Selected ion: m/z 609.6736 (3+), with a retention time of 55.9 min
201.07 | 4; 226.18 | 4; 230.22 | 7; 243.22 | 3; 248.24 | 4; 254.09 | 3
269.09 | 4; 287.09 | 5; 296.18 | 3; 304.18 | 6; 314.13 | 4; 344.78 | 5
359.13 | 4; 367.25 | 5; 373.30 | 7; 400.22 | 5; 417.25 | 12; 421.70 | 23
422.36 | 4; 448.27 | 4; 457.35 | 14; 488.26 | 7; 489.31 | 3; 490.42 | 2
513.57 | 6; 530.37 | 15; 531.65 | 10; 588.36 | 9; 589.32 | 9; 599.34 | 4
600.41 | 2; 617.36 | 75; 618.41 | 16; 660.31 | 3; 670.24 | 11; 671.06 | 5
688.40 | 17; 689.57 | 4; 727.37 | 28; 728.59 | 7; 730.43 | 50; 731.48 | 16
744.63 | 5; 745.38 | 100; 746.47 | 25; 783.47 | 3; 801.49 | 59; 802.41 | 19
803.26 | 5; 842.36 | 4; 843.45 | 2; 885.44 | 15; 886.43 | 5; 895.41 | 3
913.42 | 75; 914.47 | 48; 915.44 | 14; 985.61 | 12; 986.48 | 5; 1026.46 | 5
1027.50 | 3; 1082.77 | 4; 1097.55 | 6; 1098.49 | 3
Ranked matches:
* (tmt)-EEEAGPALALSLIER, 99%
Modified residues: a TMT 6/10/11-plex tag on the N-terminus
Formula: C77[13C]4H136N19[15N]O27
Monoisotopic mass: 1825.9988 Da
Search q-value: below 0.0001
Protein match: 1-phosphatidylinositol 4,5-bisphosphate phosphodiesterase delta-1 (Plcd1, Q8R3B1)
Taxon: Mus musculus
Order not shown by the fragments: E3-A4, E14-R15
Assignments: 287.09 is y2-NH3, 304.18 is y2, 359.13 is b1, 400.22 is y3-NH3, 417.25 is y3, 421.70 is b6++, 457.35 is b7++, 488.26 is b2, 489.31 is b2 iso1, 530.37 is y4, 589.32 is a3, 617.36 is y5, 618.41 is y5 iso1, 660.31 is a4, 670.24 is y13++ or b4-H2O, 688.40 is b4, 689.57 is b4 iso1, 727.37 is b5-H2O, 730.43 is y6, 731.48 is y6 iso1, 745.38 is b5, 746.47 is b5 iso1, 783.47 is y7-H2O, 801.49 is y7, 802.41 is y7 iso1, 842.36 is b6, 843.45 is b6 iso1, 885.44 is a7, 895.41 is b7-H2O, 913.42 is b7, 914.47 is b7 iso1, 985.61 is y9, 986.48 is y9 iso1, 1026.46 is b8, 1027.50 is b8 iso1, 1082.77 is y10, 1097.55 is b9, 1098.49 is b9 iso1

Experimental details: Source species: Mus musculus. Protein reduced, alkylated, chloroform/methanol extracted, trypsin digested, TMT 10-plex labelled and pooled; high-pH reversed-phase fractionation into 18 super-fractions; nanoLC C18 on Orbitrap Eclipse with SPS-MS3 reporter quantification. Digested with trypsin. Spectra were acquired on Orbitrap Eclipse. Fragments were measured at unit resolution, so match them within 0.5 m/z.